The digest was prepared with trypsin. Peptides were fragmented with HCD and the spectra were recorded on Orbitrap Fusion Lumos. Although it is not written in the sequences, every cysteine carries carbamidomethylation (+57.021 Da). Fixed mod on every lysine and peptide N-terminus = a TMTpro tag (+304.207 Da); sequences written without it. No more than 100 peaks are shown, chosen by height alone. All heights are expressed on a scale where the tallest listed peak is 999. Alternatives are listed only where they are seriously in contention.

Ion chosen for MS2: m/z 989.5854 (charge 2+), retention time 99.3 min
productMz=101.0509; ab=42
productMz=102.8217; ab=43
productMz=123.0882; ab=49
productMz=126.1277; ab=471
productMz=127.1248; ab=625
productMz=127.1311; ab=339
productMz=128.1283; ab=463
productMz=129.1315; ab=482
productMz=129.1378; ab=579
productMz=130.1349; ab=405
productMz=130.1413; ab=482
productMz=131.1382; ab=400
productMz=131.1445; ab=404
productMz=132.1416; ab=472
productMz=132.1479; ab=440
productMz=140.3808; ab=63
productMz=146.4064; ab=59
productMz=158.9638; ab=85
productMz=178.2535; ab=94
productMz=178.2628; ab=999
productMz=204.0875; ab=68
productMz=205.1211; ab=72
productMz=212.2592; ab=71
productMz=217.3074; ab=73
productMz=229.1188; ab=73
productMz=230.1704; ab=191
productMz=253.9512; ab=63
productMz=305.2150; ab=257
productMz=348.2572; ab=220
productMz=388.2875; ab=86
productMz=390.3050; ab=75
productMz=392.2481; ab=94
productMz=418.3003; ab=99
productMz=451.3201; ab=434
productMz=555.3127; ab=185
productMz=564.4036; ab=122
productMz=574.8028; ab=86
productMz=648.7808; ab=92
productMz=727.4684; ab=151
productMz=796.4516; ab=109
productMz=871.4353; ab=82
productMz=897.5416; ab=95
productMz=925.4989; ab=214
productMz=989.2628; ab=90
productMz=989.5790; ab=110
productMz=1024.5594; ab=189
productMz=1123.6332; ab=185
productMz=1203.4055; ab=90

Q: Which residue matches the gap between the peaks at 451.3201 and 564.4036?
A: The residue mass of leucine or isoleucine (L/I) is 113.0841, which matches the gap of 113.0835.

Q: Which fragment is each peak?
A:
126.1277: tag reporter
127.1248: tag reporter
127.1311: tag reporter
128.1283: tag reporter
129.1315: tag reporter
129.1378: tag reporter
130.1349: tag reporter
130.1413: tag reporter
131.1382: tag reporter
131.1445: tag reporter
132.1416: tag reporter
132.1479: tag reporter
305.2150: tag ion
392.2481: b1
451.3201: y1
555.3127: b2
564.4036: y2
727.4684: y3
796.4516: b4
925.4989: b5
989.5790: parent^2
1024.5594: b6
1123.6332: b7

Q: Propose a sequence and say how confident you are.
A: SYIQEVVQYIK - 99%